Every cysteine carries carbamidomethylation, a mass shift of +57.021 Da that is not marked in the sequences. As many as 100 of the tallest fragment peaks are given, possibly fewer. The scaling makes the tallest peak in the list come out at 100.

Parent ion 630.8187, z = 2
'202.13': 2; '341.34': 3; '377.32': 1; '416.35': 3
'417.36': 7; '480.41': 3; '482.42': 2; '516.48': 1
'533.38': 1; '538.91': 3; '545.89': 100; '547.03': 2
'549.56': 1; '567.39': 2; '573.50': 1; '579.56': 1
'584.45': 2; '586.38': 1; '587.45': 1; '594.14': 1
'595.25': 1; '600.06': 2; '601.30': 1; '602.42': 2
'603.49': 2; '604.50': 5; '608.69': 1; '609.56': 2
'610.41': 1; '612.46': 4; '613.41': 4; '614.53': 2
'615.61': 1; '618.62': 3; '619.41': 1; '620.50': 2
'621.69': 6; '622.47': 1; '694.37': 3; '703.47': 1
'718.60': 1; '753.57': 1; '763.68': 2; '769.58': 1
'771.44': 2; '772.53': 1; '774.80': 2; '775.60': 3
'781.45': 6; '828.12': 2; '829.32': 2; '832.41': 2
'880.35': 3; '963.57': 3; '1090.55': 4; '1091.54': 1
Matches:
  GIPLVSWMDDK (confident)
Mods: none | Share of listed intensity explained: 55% | Bond coverage: 5 of 10 | Measured neutral mass: 1259.623 Da
Fragment annotation: [(480.41, "b5"), (545.89, "y9 2+"), (602.42, "y10 2+"), (694.37, "y5"), (781.45, "y6"), (880.35, "y7"), (1090.55, "y9"), (1091.54, "y9 isotope")]

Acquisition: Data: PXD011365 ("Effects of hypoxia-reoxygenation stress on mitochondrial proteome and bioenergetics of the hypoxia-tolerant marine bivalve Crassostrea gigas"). Sample species: Magallana gigas. Recorded for this sample: material: gill mitochondria; extract: phosphoprotein-enriched mitochondrial proteins. Proteolysis: trypsin. How were the ions fragmented? By CID. Low-resolution MS/MS; allow 0.5 m/z on fragment masses.